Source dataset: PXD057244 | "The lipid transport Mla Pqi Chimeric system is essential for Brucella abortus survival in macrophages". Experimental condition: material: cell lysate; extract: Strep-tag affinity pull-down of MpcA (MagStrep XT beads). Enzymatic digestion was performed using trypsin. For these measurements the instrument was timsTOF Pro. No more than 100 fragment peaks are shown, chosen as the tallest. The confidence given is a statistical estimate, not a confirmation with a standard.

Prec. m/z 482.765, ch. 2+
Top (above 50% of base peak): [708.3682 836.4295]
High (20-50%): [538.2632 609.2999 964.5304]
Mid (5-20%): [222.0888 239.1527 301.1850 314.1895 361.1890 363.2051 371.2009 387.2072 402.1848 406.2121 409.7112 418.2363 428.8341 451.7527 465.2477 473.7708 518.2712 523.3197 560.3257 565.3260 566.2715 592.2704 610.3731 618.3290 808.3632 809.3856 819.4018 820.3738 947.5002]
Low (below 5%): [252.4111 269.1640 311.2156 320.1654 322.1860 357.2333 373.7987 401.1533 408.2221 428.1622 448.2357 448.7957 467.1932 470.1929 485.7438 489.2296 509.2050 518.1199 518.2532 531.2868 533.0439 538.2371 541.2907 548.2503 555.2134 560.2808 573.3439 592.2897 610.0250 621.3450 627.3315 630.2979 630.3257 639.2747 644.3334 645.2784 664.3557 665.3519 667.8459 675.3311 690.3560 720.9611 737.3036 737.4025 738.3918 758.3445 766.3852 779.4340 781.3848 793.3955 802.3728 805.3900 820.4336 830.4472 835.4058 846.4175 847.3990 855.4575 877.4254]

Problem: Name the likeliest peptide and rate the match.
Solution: KQVAFTDR (0.99)

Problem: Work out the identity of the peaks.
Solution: 239.1527 = b2-H2O | 409.7112 = y7-H2O^2 | 538.2632 = y4 | 592.2704 = y5-NH3 | 609.2999 = y5 | 690.3560 = y6-H2O | 708.3682 = y6 | 819.4018 = y7-NH3 | 836.4295 = y7

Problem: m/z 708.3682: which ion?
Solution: m/z 708.3682 corresponds to y6, i.e. the last 6 residues (VAFTDR), charge 1+.

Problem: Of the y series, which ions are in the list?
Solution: y4, y5, y6 and y7.

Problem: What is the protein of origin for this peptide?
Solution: Amino acid ABC transporter, periplasmic amino acid-binding protein (BruAb2_0594, Q578C7), residues 104 to 111.